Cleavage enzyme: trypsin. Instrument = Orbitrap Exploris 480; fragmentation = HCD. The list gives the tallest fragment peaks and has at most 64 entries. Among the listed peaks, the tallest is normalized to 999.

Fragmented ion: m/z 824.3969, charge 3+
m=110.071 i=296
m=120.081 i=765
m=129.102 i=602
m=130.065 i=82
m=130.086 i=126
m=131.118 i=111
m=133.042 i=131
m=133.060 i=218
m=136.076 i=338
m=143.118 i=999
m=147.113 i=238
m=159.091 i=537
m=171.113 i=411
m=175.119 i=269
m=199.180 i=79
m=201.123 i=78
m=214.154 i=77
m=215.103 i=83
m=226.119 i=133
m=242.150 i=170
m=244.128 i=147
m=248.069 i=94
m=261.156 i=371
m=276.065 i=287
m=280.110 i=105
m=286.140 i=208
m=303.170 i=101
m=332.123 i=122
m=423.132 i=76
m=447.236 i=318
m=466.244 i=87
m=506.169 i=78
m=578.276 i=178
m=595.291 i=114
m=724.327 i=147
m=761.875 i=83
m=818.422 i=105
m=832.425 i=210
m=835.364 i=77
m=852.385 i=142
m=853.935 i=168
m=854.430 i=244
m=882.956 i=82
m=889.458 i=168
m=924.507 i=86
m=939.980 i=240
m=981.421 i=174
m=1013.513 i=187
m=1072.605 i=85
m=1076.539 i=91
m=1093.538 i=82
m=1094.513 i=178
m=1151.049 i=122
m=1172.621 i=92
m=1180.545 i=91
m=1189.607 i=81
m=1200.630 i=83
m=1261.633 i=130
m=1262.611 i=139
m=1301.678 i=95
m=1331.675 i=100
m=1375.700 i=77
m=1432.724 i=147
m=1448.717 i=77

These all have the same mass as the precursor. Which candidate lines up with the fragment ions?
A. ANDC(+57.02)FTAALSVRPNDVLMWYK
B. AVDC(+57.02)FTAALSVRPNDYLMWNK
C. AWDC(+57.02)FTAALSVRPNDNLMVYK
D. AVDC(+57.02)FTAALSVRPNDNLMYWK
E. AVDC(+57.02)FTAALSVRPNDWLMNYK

Answer B: AVDC(+57.02)FTAALSVRPNDYLMWNK. Matched b and y ions per candidate: 1 for A, 16 for B, 2 for C, 13 for D and 13 for E.

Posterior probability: 0.99
Annotation: 147.113 -> y1 | 261.156 -> y2 | 447.236 -> y3 | 578.276 -> y4 | 854.430 -> y6 | 1180.545 -> y9 | 761.875 -> y12++ | 818.422 -> y13++ | 853.935 -> y14++ | 889.458 -> y15++ | 939.980 -> y16++ | 1013.513 -> y17++ | 1093.538 -> y18++ | 1151.049 -> y19++ | 171.113 -> b2 | 286.140 -> b3 | 129.102 -> y1-H2O | 130.086 -> y1-NH3 | 244.128 -> y2-NH3 | 143.118 -> a2 | 201.123 -> internal-LS | 215.103 -> internal-VD | 248.069 -> internal-DC(+57.02)-CO | 276.065 -> internal-DC(+57.02) | 423.132 -> internal-DC(+57.02)F | 120.081 -> Imm-F | 133.042 -> Imm-C(cam) | 136.076 -> Imm-Y | 159.091 -> Imm-W